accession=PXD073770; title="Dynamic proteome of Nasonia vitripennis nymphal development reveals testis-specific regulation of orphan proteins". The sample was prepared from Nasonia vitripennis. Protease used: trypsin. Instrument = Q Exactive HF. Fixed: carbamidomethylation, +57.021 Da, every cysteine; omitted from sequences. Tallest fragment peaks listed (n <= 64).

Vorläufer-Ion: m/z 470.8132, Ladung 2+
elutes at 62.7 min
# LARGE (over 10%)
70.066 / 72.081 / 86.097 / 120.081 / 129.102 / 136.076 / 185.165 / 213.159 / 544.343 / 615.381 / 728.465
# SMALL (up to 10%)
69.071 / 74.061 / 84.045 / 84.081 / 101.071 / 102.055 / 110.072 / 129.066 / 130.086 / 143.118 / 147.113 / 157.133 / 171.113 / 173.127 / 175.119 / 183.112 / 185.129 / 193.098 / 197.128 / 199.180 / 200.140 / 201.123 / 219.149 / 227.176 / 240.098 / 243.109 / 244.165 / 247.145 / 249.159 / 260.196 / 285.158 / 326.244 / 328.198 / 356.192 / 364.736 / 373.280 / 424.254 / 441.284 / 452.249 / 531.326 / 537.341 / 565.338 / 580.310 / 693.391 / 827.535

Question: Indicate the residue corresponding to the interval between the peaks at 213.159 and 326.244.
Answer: They sit 113.085 apart, and that matches leucine or isoleucine (L/I) (residue mass 113.084).

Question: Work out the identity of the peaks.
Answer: 72.081 immonium V; 84.081 immonium K-NH3; 86.097 immonium L/I; 101.071 internal AG-CO; 129.066 internal AG; 129.102 y1-H2O; 130.086 y1-NH3; 147.113 y1; 157.133 internal IA-CO; 185.129 internal IA; 185.165 a2; 199.180 internal LL-CO; 213.159 b2; 227.176 internal LL; 243.109 internal AGN; 244.165 y4^2+; 260.196 y2; 326.244 b3; 356.192 internal IAGN; 364.736 y7^2+; 373.280 y3; 544.343 y5; 615.381 y6; 728.465 y7; 827.535 y8

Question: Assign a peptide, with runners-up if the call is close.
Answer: LVIAGNLLK
Conf.: 0.99

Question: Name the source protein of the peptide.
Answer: Short-chain specific acyl-CoA dehydrogenase, mitochondrial (A0A7M6UVL9), residues 390 to 398.

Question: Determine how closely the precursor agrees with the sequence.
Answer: Theory gives m/z 470.8131; the error is then +0.2 ppm.

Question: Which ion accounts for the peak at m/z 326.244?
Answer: The peak at m/z 326.244 belongs to b3, i.e. the first 3 residues (LVI), charge 1+.

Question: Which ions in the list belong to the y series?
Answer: y1, y2, y3, y4, y5, y6, y7 and y8.